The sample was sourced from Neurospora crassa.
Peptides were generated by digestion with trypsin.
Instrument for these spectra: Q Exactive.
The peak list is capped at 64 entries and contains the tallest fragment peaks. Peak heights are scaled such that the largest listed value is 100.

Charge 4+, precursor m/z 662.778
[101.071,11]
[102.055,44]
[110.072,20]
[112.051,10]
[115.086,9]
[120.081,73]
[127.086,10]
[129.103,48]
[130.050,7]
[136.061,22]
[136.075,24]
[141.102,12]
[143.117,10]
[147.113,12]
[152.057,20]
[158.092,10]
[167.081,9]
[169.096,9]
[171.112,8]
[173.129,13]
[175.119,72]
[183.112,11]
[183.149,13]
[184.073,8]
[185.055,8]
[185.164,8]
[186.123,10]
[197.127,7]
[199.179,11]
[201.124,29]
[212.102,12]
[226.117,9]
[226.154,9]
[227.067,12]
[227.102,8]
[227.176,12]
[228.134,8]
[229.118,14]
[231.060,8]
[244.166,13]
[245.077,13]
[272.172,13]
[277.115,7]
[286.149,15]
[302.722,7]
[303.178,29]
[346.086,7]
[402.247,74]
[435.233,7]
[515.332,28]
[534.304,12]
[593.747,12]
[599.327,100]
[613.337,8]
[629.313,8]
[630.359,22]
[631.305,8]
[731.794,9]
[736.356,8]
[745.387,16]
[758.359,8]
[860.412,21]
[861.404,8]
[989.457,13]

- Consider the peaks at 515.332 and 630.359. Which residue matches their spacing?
  They sit 115.027 apart, and that matches aspartate (D) (residue mass 115.027).

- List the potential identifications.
  - GKKDEAEDES[Phospho]DFEVEDDDIVQR - 0.99

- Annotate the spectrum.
  y3 402.247 | immonium F 120.081 | y1 175.119 | immonium E 102.055 | y2 303.178 | y4 515.332 | y5 630.359 | y7 860.412 | y6 745.387 | y2-NH3 286.149 | y8 989.457 | b11-H3PO4^2+ 593.747 | immonium Q 101.071 | y1-NH3 158.092 | b2 186.123 | b2-NH3 169.096 | b13-H3PO4^2+ 731.794 | y5-NH3 613.337 | b7 758.359 | int(DDD) 346.086

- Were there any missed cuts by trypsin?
  2 altogether: after K2 and K3.

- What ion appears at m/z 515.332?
  At m/z 515.332: y4, corresponding to the last 4 residues (IVQR), charge 1+.

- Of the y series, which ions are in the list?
  y1, y2, y3, y4, y5, y6, y7 and y8.